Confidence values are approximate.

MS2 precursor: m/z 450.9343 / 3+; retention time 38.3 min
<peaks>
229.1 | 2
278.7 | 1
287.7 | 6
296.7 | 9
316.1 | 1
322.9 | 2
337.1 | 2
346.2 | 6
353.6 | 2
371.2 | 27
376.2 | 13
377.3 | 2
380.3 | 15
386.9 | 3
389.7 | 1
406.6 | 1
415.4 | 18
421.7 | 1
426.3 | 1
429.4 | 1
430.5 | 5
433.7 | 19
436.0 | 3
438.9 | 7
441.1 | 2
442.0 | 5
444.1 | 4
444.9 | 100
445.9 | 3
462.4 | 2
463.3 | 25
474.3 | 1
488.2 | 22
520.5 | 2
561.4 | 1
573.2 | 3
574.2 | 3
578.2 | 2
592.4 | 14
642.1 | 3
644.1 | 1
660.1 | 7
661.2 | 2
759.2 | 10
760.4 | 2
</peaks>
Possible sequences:
  (+229.16)-TEISVESK(+229.16) | 0.99
Elemental formula: C53[13C]8H105N11[15N]2O20
Precursor error: +0.2 ppm
Cleavages seen: 5 of 7
Protein match: Twinfilin-2 (Twf2, Q9Z0P5)
Protein's organism: Mus musculus
Observed mass: 1349.781 Da
Residues whose order the peaks leave open: T1-I3
Identified fragments: 376.2 y1; 463.3 y2; 592.4 y3; 296.7 y3^2; 346.2 y4^2; 573.2 b3; 660.1 b4; 759.2 b5; 380.3 b5^2; 488.2 b7^2; 574.2 y3-H2O; 371.2 b5-H2O^2; 377.3 y1 isotope; 661.2 b4 isotope

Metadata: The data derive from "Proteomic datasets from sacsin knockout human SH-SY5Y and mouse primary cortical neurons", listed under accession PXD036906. Sample source (organism): Mus musculus. Cleaved with trypsin. Acquired with CID fragmentation. Fragment tolerance: 0.5 m/z.